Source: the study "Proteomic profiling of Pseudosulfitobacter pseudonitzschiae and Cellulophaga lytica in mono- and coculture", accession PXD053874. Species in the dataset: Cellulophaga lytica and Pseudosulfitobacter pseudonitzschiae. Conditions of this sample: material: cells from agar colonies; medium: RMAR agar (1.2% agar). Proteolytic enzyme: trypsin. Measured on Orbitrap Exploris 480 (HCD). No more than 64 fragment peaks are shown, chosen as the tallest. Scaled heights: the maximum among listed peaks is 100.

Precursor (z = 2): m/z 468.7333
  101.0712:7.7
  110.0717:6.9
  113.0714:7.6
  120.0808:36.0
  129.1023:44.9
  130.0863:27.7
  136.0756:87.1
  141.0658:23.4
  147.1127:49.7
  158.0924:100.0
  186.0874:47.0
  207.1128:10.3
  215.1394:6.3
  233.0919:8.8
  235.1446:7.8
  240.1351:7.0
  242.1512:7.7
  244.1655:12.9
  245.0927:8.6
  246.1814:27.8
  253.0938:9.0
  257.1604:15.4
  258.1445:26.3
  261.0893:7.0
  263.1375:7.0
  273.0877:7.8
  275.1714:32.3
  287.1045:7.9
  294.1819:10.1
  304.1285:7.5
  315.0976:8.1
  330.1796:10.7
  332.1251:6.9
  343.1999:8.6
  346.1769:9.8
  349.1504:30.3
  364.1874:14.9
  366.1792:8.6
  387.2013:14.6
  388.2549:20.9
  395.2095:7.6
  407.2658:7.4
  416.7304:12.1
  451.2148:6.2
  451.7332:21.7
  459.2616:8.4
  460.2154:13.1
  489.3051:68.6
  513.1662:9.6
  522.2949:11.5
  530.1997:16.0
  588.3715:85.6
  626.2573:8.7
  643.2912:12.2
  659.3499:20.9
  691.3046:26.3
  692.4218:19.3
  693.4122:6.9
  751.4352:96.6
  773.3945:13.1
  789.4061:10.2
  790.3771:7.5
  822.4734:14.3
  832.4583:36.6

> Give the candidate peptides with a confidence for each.
YNHDIFK
ID confidence: 99%

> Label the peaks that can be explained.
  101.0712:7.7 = n/a
  110.0717:6.9 = immonium H
  113.0714:7.6 = n/a
  120.0808:36.0 = immonium F
  129.1023:44.9 = y1-18
  130.0863:27.7 = y1-17
  136.0756:87.1 = immonium Y
  141.0658:23.4 = n/a
  147.1127:49.7 = y1
  158.0924:100.0 = n/a
  186.0874:47.0 = n/a
  207.1128:10.3 = n/a
  215.1394:6.3 = n/a
  233.0919:8.8 = n/a
  235.1446:7.8 = n/a
  240.1351:7.0 = n/a
  242.1512:7.7 = n/a
  244.1655:12.9 = n/a
  245.0927:8.6 = n/a
  246.1814:27.8 = n/a
  253.0938:9.0 = n/a
  257.1604:15.4 = n/a
  258.1445:26.3 = n/a
  261.0893:7.0 = b2-17
  263.1375:7.0 = n/a
  273.0877:7.8 = n/a
  275.1714:32.3 = n/a
  287.1045:7.9 = n/a
  294.1819:10.1 = y2
  304.1285:7.5 = n/a
  315.0976:8.1 = n/a
  330.1796:10.7 = y5^2
  332.1251:6.9 = n/a
  343.1999:8.6 = n/a
  346.1769:9.8 = n/a
  349.1504:30.3 = n/a
  364.1874:14.9 = n/a
  366.1792:8.6 = int(HDI)
  387.2013:14.6 = y6^2
  388.2549:20.9 = n/a
  395.2095:7.6 = n/a
  407.2658:7.4 = y3
  416.7304:12.1 = n/a
  451.2148:6.2 = n/a
  451.7332:21.7 = n/a
  459.2616:8.4 = n/a
  460.2154:13.1 = precursor-17^2
  489.3051:68.6 = n/a
  513.1662:9.6 = n/a
  522.2949:11.5 = y4
  530.1997:16.0 = b4
  588.3715:85.6 = n/a
  626.2573:8.7 = b5-17
  643.2912:12.2 = n/a
  659.3499:20.9 = y5
  691.3046:26.3 = n/a
  692.4218:19.3 = n/a
  693.4122:6.9 = n/a
  751.4352:96.6 = n/a
  773.3945:13.1 = y6
  789.4061:10.2 = n/a
  790.3771:7.5 = n/a
  822.4734:14.3 = n/a
  832.4583:36.6 = n/a
Likely co-fragmented peptide: NAYVTIQK (2+), giving 186.0874: b2, 275.1714: y2, 349.1504: b3, 388.2549: y3, 489.3051: y4, 588.3715: y5, 751.4352: y6, 822.4734: y7